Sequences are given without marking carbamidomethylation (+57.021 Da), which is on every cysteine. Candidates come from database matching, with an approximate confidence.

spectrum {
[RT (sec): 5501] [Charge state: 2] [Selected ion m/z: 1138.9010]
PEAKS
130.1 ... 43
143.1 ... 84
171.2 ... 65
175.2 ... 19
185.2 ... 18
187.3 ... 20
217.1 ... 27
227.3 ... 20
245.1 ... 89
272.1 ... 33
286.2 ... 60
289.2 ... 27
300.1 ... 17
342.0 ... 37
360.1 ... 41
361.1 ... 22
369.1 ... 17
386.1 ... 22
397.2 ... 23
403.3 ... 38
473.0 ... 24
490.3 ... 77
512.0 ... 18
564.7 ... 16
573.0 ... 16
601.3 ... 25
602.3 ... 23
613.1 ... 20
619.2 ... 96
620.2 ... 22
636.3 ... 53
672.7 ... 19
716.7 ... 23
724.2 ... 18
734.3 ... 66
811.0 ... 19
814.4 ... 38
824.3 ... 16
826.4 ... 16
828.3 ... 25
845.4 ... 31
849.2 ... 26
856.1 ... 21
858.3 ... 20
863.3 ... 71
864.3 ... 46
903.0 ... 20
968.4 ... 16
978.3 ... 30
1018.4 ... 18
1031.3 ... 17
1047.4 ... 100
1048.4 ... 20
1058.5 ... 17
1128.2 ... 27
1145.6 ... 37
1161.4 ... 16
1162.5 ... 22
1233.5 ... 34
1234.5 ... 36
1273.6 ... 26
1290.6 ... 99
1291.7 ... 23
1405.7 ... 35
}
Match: GLDEDEDDGWS[Phospho]DEDESNNR
Match probability: 99%
PTMs: phosphorylation on S11 | Elemental formula: C85H122N25O47P | Calculated mass: 2275.7663 Da | Precursor mass error: +9.3 ppm | Matched intensity: 51% | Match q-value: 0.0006 | From protein: Actin cytoskeleton-regulatory complex protein PAN1 (PAN1, P32521) | Taxon: Saccharomyces cerevisiae | Order taken from the database: G1-L2, E4-W10
Fragment ions: 143.1 is a2; 171.2 is b2; 175.2 is y1; 286.2 is b3; 289.2 is y2; 397.2 is b4-H2O; 403.3 is y3; 490.3 is y4; 601.3 is y5-H2O; 619.2 is y5; 620.2 is y5 isotope; 734.3 is y6; 863.3 is y7; 864.3 is y7 isotope; 978.3 is y8; 1047.4 is y9-H3PO4; 1048.4 is y9-H3PO4 isotope; 1145.6 is y9; 1233.5 is y10-H3PO4; 1290.6 is y11-H3PO4; 1291.7 is y11-H3PO4 isotope; 1405.7 is y12-H3PO4

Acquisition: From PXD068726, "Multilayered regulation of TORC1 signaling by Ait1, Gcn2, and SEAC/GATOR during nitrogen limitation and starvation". The material is from Saccharomyces cerevisiae. Enzyme: trypsin. Data acquired on Orbitrap Fusion Lumos. Fragments were measured at unit resolution, so match them within 0.5 m/z.